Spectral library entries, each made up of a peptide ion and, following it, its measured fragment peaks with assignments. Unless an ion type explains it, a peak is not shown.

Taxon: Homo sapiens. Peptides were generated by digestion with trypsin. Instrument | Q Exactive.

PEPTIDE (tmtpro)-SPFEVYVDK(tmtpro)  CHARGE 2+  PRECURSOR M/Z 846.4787
364.251 (101) "a1"
392.245 (999) "b1"
451.318 (722) "y1"
473.241 (65) "internal-PFEV"
566.346 (390) "y2"
608.372 (56) "a3"
636.367 (100) "b3"
665.413 (210) "y3"
737.412 (76) "a4"
765.408 (534) "b4"
828.477 (495) "y4"
864.476 (490) "b5"
927.544 (334) "y5"
1027.540 (301) "b6"
1126.610 (156) "b7"
1241.634 (725) "b8"
1300.707 (897) "y8"
Match confidence: 99%

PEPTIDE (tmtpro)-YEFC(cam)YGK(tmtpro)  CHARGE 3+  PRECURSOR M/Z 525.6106
305.212 (116) "cleaved tag"
451.319 (552) "y1"
468.274 (139) "b1"
508.341 (999) "y2"
597.319 (704) "b2"
671.402 (343) "y3"
716.388 (106) "a3"
744.387 (276) "b3"
904.419 (252) "b4"
Match confidence: 99%

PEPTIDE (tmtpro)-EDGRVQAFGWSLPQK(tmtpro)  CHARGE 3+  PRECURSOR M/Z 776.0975
305.213 (61) "cleaved tag"
434.256 (67) "b1"
451.314 (300) "y1"
549.281 (228) "b2"
562.350 (31) "y2-NH3"
579.372 (159) "y2"
676.429 (999) "y3"
769.387 (98) "b11++"
789.514 (70) "y4"
825.927 (46) "b12++"
876.544 (71) "y5"
889.503 (70) "y13++"
1622.860 (411) "a12"
1650.849 (474) "b12"
Match confidence: 99%

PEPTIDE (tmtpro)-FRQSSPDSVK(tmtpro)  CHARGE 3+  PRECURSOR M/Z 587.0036
305.214 (140) "cleaved tag"
425.254 (40) "y5++"
451.320 (590) "y1"
455.758 (67) "b5++"
550.388 (142) "y2"
561.797 (994) "b7++"
581.004 (47) "precursor-H2O+++"
581.340 (79) "precursor-H2O+++ M+1"
591.363 (43) "b2-NH3"
605.313 (110) "b8++"
608.386 (60) "b2"
637.420 (999) "y3"
719.416 (78) "b3-NH3"
734.438 (35) "y4-H2O"
752.449 (88) "y4"
849.500 (335) "y5"
893.482 (175) "b5-NH3"
910.506 (115) "b5"
1122.587 (469) "b7"
1209.619 (164) "b8"
1308.685 (243) "b9"
Match confidence: 99%